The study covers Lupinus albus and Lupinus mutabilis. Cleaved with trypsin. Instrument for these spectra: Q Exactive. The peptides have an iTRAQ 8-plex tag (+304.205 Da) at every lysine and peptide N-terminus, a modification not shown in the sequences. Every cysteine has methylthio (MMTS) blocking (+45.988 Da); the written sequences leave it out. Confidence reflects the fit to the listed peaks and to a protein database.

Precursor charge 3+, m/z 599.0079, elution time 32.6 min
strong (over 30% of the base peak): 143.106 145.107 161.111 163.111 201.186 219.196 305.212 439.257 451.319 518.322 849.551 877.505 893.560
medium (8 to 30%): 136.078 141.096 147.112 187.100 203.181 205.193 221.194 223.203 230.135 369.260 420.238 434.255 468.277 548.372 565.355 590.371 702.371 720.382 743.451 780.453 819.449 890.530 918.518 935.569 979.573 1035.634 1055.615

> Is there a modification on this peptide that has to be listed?
No.

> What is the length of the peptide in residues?
It has 13 residues.

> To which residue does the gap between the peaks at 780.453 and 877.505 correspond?
The residue matching the gap of 97.052 is proline (P), residue mass 97.053.

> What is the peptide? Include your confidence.
QGETVVPGGTGGK
Est. probability: 99%

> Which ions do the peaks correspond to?
y1 451.319, y3 565.355, y6 780.453, y7 877.505, y7++ 439.257, b4 720.382, b5 819.449, b6 918.518, b4-H2O 702.371, a6 890.530, whole tag 305.212

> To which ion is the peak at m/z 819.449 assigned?
The peak at m/z 819.449 comes from b5, that is, the first 5 residues (QGETV), charge 1+.